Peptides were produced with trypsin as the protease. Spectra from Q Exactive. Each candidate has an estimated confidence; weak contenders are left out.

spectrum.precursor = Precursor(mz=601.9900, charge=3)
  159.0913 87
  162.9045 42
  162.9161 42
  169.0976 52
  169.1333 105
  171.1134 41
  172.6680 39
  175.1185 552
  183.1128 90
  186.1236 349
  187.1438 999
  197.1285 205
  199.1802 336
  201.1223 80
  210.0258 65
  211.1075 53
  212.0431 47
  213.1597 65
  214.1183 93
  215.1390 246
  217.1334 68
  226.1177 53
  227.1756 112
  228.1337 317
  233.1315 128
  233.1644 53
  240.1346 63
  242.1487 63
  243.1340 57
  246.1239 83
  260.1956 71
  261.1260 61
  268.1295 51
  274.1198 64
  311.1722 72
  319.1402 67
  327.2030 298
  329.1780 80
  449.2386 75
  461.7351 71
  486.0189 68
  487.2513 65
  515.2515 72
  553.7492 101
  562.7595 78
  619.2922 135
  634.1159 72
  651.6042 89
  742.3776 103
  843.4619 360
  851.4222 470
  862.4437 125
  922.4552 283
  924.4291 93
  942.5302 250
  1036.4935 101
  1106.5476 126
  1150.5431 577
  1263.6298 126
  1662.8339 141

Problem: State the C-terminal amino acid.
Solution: Arginine, R.

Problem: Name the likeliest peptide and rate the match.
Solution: TLNVLINNAGC[Carbamidomethyl]MVTKR (0.99)

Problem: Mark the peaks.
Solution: 175.1185 -> y1, 183.1128 -> int VT-H2O, 186.1236 -> int NV-CO, 187.1438 -> a2, 197.1285 -> b2-H2O, 199.1802 -> int LI-CO, 201.1223 -> int VT, 213.1597 -> int VL, 214.1183 -> int NV, 215.1390 -> b2, 227.1756 -> int LI, 228.1337 -> int LN, 311.1722 -> b3-H2O, 327.2030 -> int LNV, 329.1780 -> b3, 461.7351 -> y8++, 851.4222 -> y7, 922.4552 -> y8, 1036.4935 -> y9, 1150.5431 -> y10, 1263.6298 -> y11

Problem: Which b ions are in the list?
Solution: b2 and b3.

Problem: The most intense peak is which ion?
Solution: Identity of m/z 187.1438: a2 - the first 2 residues (TL), charge 1+, minus CO.